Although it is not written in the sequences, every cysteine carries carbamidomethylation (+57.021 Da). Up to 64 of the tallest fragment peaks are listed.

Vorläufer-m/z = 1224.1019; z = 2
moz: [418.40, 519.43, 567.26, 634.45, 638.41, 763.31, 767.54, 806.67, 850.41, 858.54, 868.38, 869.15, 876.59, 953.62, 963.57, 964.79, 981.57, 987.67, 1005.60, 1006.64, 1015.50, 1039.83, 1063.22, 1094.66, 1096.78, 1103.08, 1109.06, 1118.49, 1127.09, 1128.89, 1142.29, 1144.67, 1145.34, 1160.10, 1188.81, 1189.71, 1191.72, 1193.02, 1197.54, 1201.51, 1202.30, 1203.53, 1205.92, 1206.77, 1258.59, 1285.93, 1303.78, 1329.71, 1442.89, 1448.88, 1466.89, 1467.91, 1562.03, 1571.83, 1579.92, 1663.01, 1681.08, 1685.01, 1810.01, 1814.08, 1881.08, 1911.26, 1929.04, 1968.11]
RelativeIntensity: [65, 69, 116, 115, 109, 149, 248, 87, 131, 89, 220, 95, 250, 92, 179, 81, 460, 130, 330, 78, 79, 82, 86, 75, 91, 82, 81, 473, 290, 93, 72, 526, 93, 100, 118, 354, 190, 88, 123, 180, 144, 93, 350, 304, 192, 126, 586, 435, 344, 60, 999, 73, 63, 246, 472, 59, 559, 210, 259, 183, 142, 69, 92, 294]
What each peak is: 418.40: y4, 519.43: y5, 567.26: b6, 634.45: y6, 638.41: b7, 767.54: b8, 850.41: b9-H2O, 858.54: y8-H2O, 868.38: b9, 876.59: y8, 953.62: a10, 963.57: b10-H2O, 981.57: b10, 987.67: y9-H2O, 1005.60: y9, 1006.64: y9 M+1, 1015.50: b19^2, 1127.09: y21^2, 1142.29: b22-H2O^2, 1144.67: b11, 1189.71: y11, 1258.59: b12, 1303.78: y12, 1329.71: b13, 1442.89: b14, 1448.88: y13-H2O, 1466.89: y13, 1467.91: y13 M+1, 1562.03: y14-H2O, 1571.83: b15, 1579.92: y14, 1663.01: y15-H2O, 1681.08: y15, 1685.01: b16, 1810.01: y16, 1814.08: b17, 1881.08: y17, 1929.04: b18, 1968.11: y18
Candidate: GHIGDSAETLYNALELEDTLGTK (almost certain)
Mods: none
Formula: C105H167N27O40
Share of listed intensity explained: 73%
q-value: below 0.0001
Protein match: Oligopeptidase F (NWMN_0870, A0A0H3KBV6)
Position in protein: 50-72
Order taken from the database: G1-H2, I3-D5, L20-K23

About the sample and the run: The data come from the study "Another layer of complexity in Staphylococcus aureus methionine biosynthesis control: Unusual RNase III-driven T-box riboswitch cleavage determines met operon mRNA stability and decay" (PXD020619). The sample was prepared from Staphylococcus aureus subsp. aureus str. Newman. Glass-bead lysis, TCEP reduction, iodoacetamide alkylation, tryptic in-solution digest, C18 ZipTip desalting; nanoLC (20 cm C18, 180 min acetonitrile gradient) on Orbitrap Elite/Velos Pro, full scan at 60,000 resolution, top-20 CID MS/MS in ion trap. Protease: trypsin. Ion dissociation was performed by CID. Low-resolution MS/MS; allow 0.5 m/z on fragment masses.